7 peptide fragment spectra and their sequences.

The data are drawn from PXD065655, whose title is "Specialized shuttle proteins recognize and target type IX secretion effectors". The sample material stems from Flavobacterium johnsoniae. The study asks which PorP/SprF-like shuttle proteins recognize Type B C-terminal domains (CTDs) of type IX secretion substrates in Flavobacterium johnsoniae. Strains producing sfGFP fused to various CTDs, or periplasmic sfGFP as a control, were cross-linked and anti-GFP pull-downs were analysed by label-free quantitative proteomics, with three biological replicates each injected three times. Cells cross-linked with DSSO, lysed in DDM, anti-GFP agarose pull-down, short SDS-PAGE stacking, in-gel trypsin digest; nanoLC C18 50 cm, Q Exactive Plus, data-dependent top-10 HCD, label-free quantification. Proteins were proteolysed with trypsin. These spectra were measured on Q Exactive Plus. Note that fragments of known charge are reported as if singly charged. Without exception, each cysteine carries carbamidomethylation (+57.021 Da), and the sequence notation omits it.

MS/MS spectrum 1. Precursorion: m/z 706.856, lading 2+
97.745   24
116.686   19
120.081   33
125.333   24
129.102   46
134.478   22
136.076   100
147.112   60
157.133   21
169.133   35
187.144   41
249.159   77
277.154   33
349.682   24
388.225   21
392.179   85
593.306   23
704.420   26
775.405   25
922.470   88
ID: LYDVTIDFNGQK (0.90)
Fragment ions:
- imm(F), 120.081
- y1-H2O, 129.102
- imm(Y), 136.076
- y1, 147.112
- a2, 249.159
- b2, 277.154
- b3, 392.179
- y5, 593.306
- y8, 922.470

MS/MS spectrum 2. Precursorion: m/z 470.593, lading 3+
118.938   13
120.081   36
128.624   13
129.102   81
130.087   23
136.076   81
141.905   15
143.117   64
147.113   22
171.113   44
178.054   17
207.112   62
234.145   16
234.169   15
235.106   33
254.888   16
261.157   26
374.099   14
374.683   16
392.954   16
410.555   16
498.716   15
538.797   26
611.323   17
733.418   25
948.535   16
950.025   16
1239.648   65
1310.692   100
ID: VAYETLKTDKNK (0.99)
Fragment ions:
- y1-H2O, 129.102
- y1-NH3, 130.087
- imm(Y), 136.076
- a2, 143.117
- y1, 147.113
- b2, 171.113
- int. AY-CO, 207.112
- int. AY, 235.106
- y2, 261.157
- y9++, 538.797
- y10-H2O++, 611.323
- y6, 733.418
- y10, 1239.648
- y11, 1310.692

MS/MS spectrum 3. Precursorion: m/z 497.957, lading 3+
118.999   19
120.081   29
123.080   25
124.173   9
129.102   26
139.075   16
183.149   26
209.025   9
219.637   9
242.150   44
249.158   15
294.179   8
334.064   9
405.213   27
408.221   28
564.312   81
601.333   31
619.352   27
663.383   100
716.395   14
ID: LQYITPIVGVNFK (0.99)
Fragment ions:
- imm(F), 120.081
- y1-H2O, 129.102
- b2, 242.150
- y2, 294.179
- b3, 405.213
- y3, 408.221
- y5, 564.312
- b5-H2O, 601.333
- b5, 619.352
- y6, 663.383
- b6, 716.395

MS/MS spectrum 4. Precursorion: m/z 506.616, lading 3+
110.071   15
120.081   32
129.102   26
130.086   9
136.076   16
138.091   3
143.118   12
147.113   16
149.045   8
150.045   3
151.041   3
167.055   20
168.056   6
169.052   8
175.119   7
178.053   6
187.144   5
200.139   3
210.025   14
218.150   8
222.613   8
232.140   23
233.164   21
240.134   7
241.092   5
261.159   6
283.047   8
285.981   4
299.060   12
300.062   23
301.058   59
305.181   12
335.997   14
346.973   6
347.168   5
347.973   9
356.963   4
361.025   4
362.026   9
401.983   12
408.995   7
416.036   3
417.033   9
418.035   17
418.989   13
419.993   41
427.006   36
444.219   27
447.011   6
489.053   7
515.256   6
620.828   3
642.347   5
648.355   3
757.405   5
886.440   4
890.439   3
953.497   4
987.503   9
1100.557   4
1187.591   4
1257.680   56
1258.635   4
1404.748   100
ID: IFNRPEIETISAK (0.99)
Fragment ions:
- imm(F), 120.081
- y1-H2O, 129.102
- y1-NH3, 130.086
- y1, 147.113
- y2-H2O, 200.139
- y2, 218.150
- a2, 233.164
- b2, 261.159
- y3, 305.181
- y11-NH3++, 620.828
- y6, 648.355
- b6, 757.405
- y11, 1257.680
- y12, 1404.748

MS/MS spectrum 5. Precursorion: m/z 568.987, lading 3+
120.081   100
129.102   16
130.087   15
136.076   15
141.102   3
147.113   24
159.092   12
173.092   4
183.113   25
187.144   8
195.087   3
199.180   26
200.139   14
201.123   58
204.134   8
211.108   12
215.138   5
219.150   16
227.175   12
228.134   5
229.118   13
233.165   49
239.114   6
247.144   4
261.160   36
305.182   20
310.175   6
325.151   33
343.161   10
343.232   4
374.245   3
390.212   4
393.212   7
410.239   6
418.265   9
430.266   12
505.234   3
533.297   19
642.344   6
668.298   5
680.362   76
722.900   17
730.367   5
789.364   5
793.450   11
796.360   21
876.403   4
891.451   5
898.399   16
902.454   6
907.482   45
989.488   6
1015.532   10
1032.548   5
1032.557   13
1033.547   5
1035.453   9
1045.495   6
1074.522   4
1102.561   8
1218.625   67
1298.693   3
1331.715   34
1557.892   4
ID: FLIIWSFRPDSPVK (0.99)
Fragment ions:
- imm(F), 120.081
- y1-H2O, 129.102
- y1-NH3, 130.087
- y1, 147.113
- imm(W), 159.092
- a2, 233.165
- b2, 261.160
- y3, 343.232
- b3, 374.245
- y4, 430.266
- y6, 642.344
- y12++, 722.900
- y9, 1032.548
- y9 isotope, 1033.547
- y10, 1218.625
- y11, 1331.715
- y13, 1557.892

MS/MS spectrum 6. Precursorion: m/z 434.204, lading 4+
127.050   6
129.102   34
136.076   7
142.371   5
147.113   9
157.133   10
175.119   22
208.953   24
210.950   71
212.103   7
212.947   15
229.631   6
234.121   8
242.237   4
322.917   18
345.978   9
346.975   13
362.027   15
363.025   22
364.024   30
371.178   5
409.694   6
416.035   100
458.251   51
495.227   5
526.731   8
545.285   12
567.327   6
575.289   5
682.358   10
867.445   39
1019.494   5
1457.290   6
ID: GDKGHM[Oxidation]QAPNHSPWR (0.90)
Fragment ions:
- y1, 175.119
- y3++, 229.631
- y3, 458.251
- b5, 495.227
- b10++, 526.731
- y4, 545.285

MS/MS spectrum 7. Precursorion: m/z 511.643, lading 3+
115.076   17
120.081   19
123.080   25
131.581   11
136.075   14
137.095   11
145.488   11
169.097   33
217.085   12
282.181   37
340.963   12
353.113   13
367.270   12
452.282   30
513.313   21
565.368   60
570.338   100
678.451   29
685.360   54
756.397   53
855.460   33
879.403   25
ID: LGIPAIIVADGPAGLR (0.90)
Fragment ions:
- int. PA, 169.097
- int. IPA, 282.181
- b5, 452.282
- y5, 513.313
- b6, 565.368
- y6, 570.338
- b7, 678.451
- y7, 685.360
- y8, 756.397
- y9, 855.460